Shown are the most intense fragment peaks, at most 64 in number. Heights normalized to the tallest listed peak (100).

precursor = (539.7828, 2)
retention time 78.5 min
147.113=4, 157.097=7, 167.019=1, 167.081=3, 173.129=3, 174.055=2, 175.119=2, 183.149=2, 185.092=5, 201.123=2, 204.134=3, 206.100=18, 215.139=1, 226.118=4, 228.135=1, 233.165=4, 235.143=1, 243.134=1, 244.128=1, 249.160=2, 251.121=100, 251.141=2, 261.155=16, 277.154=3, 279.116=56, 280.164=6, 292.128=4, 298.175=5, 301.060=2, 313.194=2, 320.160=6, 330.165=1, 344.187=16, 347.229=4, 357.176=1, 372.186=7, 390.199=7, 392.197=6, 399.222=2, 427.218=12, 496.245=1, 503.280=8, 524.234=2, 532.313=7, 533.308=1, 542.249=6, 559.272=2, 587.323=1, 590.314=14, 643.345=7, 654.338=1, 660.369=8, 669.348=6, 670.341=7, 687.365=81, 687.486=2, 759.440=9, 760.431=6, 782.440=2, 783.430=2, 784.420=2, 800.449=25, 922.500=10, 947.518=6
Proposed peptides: {"MFLPSLENK": "99%"}
PTMs: none | Bond coverage: 8 of 8 | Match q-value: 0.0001 | Protein match: Exosome complex component 10 (Exosc10, D4A1X2) | Protein positions: 694-702 | Order taken from the database: none
Matched peaks: 147.113 y1, 157.097 int. PS-28, 167.081 int. PS-18, 173.129 int. SL-28, 185.092 int. PS, 201.123 int. SL, 215.139 int. LE-28, 243.134 int. LE, 244.128 y2-17, 251.121 a2, 261.155 y2, 279.116 b2, 280.164 int. LPS-18, 298.175 int. LPS, 330.165 int. SLE, 344.187 y6^2, 357.176 int. LEN, 372.186 y3-18, 390.199 y3, 392.197 b3, 427.218 int. PSLE, 503.280 y4, 590.314 y5, 670.341 y6-17, 687.365 y6, 782.440 y7-18, 783.430 y7-17, 800.449 y7, 947.518 y8

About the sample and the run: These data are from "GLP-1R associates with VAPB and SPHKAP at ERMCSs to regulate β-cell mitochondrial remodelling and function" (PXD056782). The sample was prepared from Rattus norvegicus. Peptides were generated by digestion with trypsin. How were the spectra acquired? On Q Exactive, using HCD.